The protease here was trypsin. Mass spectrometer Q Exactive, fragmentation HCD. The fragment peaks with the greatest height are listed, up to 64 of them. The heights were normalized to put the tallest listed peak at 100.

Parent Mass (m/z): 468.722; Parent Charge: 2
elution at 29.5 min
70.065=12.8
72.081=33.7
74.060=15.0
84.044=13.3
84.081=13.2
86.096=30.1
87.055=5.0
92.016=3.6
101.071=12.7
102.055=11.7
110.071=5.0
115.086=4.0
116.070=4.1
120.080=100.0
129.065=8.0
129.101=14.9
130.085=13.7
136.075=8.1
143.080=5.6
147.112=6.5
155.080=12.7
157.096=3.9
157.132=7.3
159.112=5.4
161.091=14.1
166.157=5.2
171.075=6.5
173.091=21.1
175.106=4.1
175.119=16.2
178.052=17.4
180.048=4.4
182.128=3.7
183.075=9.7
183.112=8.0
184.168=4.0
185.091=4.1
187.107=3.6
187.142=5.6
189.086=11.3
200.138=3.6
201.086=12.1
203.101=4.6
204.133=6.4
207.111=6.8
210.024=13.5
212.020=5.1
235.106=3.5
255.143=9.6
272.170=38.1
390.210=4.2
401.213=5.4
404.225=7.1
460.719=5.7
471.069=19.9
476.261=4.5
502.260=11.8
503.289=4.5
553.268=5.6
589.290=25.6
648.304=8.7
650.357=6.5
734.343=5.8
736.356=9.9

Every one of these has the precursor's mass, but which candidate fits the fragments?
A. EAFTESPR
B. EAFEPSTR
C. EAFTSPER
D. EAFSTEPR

The answer is EAFSTEPR, option D. Tally of matched b and y ions: 5 for A, 4 for B, 5 for C and 7 for D.

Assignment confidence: confident, 99%
Fragment assignments: 70.065 -> immonium P | 74.060 -> immonium T | 84.044 -> immonium E-H2O | 102.055 -> a(1) | 120.080 -> immonium F | 173.091 -> a(2) | 175.119 -> y(1) | 183.075 -> b(2)-H2O | 201.086 -> b(2) | 255.143 -> y(2)-NH3 | 272.170 -> y(2) | 401.213 -> y(3) | 502.260 -> y(4) | 589.290 -> y(5) | 736.356 -> y(6)